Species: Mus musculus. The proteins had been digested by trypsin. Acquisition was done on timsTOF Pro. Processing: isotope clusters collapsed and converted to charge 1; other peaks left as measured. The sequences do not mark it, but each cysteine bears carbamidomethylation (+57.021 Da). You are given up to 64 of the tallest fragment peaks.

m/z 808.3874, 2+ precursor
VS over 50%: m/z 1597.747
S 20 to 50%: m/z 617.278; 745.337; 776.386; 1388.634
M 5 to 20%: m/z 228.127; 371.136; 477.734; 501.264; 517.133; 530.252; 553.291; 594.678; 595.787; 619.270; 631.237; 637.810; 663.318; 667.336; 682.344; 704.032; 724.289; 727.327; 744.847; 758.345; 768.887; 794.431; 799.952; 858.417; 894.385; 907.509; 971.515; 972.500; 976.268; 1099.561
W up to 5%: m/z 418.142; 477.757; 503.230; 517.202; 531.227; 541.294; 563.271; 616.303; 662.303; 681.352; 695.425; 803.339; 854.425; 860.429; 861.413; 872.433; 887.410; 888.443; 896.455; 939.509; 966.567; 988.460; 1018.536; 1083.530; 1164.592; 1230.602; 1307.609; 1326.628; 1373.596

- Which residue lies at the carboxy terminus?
  Arginine [R].

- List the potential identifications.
  QVCEQLIQSHM[Oxidation]AR
Conf.: 99%

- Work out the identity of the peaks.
  371.136 b3-NH3, 517.202 b4, 530.252 y4, 617.278 y5, 727.327 y6-H2O, 745.337 y6, 758.345 b6, 776.386 parent-CH4SO^2+, 858.417 y7, 907.509 y8-CH4SO, 1099.561 y9, 1388.634 y11